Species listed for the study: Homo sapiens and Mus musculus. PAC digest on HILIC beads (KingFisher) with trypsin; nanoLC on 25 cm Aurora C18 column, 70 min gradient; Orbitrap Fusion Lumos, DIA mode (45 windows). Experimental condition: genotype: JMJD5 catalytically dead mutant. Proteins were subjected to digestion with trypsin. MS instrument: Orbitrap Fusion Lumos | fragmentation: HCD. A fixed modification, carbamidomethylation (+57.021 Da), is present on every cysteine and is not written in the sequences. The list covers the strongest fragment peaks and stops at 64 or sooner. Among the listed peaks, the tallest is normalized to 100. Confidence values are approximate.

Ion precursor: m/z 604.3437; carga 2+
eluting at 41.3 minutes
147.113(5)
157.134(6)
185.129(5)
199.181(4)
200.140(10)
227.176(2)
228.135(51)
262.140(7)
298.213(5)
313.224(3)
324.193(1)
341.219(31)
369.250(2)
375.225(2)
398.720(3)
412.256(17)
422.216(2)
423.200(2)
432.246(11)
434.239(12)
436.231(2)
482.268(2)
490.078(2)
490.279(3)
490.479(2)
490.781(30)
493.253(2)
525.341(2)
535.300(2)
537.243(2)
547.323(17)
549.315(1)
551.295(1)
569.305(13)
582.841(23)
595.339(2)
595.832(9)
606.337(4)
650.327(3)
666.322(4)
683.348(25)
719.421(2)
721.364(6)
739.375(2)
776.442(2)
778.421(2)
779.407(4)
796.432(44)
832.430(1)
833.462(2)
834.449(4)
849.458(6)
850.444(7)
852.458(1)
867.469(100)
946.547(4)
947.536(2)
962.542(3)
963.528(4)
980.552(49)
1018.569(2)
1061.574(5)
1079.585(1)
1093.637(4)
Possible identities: {"(+43.01)-ALLALNHGLDK": 0.80, "none of these": 0.20}
Peak identities: y1+ = 147.11, internal LA-CO = 157.13, internal LA = 185.13, internal LL-CO = 199.18, a2+ = 200.14, internal LL = 227.18, b2+ = 228.14, y2+ = 262.14, internal LLA = 298.21, a3+ = 313.22, b3+ = 341.22, y3+ = 375.23, y7++ = 398.72, b4+ = 412.26, internal LNHG = 422.22, internal HGLD = 423.20, y4+ = 432.25, y8++ = 434.24, internal ALNH = 436.23, y9-NH3++ = 482.27, y9++ = 490.78, b5+ = 525.34, y10++ = 547.32, y5-H2O+ = 551.30, y5+ = 569.31, parent-H2O++ = 595.34, parent-NH3++ = 595.83, y6-NH3+ = 666.32, y6+ = 683.35, b7+ = 776.44, y7-H2O+ = 778.42, y7-NH3+ = 779.41, y7+ = 796.43, b8+ = 833.46, y8-H2O+ = 849.46, y8-NH3+ = 850.44, y8+ = 867.47, b9+ = 946.55, y9-H2O+ = 962.54, y9-NH3+ = 963.53, y9+ = 980.55, b10+ = 1061.57, y10+ = 1093.64